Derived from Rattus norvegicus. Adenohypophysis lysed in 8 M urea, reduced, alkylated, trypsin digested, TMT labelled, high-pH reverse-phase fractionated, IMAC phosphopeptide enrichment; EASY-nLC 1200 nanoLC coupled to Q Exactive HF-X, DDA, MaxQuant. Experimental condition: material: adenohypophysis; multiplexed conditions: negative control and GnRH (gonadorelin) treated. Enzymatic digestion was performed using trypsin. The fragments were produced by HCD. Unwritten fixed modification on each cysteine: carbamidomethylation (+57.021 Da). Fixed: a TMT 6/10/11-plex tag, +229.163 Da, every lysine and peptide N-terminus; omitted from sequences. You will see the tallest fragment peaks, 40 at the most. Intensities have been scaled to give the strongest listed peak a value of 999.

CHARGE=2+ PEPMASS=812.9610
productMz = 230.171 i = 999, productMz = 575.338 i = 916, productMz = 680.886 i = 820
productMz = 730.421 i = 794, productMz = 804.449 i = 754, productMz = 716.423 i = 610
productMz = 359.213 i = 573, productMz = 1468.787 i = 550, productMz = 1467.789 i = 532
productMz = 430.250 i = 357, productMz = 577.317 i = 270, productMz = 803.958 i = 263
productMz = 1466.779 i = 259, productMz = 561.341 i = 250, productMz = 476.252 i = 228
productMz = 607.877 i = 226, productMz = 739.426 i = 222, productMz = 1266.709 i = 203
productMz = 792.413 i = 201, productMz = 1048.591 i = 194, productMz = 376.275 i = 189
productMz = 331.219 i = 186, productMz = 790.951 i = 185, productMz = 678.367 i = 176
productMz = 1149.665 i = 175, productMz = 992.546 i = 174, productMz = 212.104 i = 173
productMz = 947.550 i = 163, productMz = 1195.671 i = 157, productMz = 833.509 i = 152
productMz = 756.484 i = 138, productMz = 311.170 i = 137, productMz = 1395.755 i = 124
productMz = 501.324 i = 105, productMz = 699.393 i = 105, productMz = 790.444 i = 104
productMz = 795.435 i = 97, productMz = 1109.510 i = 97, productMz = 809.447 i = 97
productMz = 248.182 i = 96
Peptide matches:
* EAFTNKPNVF | almost certain, 99%
Modifications: only the fixed ones; Explained intensity: 65%; Cleavages seen: 8 of 9; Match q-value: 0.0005; Taxon: Rattus norvegicus; Measured neutral mass: 1623.907 Da; Peptide ends: one end was not made by the enzyme; Order taken from the database: P7-N8
Explained peaks:
productMz = 230.171 i = 999 id = tag ion, productMz = 575.338 i = 916 id = b6++, productMz = 680.886 i = 820 id = b8++
productMz = 730.421 i = 794 id = b9++, productMz = 804.449 i = 754 id = precursor-NH3++, productMz = 716.423 i = 610 id = unassigned
productMz = 359.213 i = 573 id = b1, productMz = 1468.787 i = 550 id = unassigned, productMz = 1467.789 i = 532 id = unassigned
productMz = 430.250 i = 357 id = b2, productMz = 577.317 i = 270 id = b3, productMz = 803.958 i = 263 id = precursor-H2O++
productMz = 1466.779 i = 259 id = unassigned, productMz = 561.341 i = 250 id = unassigned, productMz = 476.252 i = 228 id = y4
productMz = 607.877 i = 226 id = unassigned, productMz = 739.426 i = 222 id = unassigned, productMz = 1266.709 i = 203 id = y9
productMz = 792.413 i = 201 id = b5, productMz = 1048.591 i = 194 id = y7, productMz = 376.275 i = 189 id = unassigned
productMz = 331.219 i = 186 id = a1, productMz = 790.951 i = 185 id = unassigned, productMz = 678.367 i = 176 id = b4
productMz = 1149.665 i = 175 id = b6, productMz = 992.546 i = 174 id = unassigned, productMz = 212.104 i = 173 id = PN internal
productMz = 947.550 i = 163 id = y6, productMz = 1195.671 i = 157 id = y8, productMz = 833.509 i = 152 id = y5
productMz = 756.484 i = 138 id = unassigned, productMz = 311.170 i = 137 id = PNV internal, productMz = 1395.755 i = 124 id = unassigned
productMz = 501.324 i = 105 id = unassigned, productMz = 699.393 i = 105 id = unassigned, productMz = 790.444 i = 104 id = unassigned
productMz = 795.435 i = 97 id = unassigned, productMz = 1109.510 i = 97 id = unassigned, productMz = 809.447 i = 97 id = unassigned
productMz = 248.182 i = 96 id = unassigned